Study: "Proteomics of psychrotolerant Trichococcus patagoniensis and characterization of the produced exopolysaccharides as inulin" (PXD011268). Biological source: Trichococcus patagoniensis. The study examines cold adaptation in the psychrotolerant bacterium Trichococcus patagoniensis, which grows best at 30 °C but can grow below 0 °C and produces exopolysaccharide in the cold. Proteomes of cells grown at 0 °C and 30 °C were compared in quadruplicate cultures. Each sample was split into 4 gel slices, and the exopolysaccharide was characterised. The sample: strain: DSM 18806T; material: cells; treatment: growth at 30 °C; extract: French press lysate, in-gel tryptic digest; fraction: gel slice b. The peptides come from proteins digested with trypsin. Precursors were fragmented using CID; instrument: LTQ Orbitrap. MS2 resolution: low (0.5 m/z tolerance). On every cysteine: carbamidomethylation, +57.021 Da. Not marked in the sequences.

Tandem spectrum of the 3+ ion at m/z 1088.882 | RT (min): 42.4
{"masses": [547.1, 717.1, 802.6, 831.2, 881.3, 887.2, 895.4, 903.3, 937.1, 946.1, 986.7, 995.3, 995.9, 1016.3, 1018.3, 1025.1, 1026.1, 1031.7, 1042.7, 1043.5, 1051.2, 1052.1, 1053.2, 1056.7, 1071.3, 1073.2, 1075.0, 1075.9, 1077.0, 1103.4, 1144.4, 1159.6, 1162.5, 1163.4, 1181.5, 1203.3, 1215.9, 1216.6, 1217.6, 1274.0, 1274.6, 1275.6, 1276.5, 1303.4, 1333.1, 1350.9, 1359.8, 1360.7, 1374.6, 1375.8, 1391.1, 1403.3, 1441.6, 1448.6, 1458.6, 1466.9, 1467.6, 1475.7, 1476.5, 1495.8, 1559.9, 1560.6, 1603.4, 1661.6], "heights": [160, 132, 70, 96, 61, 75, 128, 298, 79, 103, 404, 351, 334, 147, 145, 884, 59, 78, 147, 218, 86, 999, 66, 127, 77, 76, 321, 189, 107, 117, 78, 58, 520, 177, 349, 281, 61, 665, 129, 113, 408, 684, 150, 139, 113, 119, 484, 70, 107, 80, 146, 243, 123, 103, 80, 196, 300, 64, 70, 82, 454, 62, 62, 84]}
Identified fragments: 547.1 y5, 717.1 y7 +GL, 903.3 y9 +GE, 1018.3 y10 +D, 1162.5 y12 +SG, 1275.6 y13 +I, 1374.6 y14 +V, 1475.7 y15 +T, 1025.1 y20++, 1159.6 y22++ +RL, 1203.3 y23++ +S, 1333.1 y25++ +FI, 1391.1 y26++ +D, 1448.6 y27++ +D, 1051.2 y30+++ +ANA, 1103.4 b10, 1216.6 b11 +L, 1441.6 b13 +PQ, 1661.6 b15 +GY, 831.2 b15++, 895.4 b16++ +Q, 946.1 b17++ +T, 995.3 b18++ +V, 1052.1 b19++ +I, 1181.5 b22++ +SGD, 1274.6 b24++ +GE, 1303.4 b25++ +G, 1359.8 b26++ +L, 1403.3 b27++ +S, 1467.6 b28++ +Q, 1495.8 b29++ +G, 1559.9 b30++ +Q, 1144.4 y12-H2O, 937.1 b17-H2O++, 986.7 b18-H2O++, 1350.9 b26-H2O++, 1043.5 b19-NH3++ or b19-H2O++, 1163.4 y12 13C, 1217.6 b11 13C, 1276.5 y13 13C, 1375.8 y14 13C
Candidates:
- LANADDFISRLPQGYQTVISGDGEGLSQGQK, probability 99%
Chemical formula: C140H222N40O50
Share of listed intensity explained: 80%
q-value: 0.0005
Organism: Trichococcus patagoniensis
Neutral mass: 3263.624 Da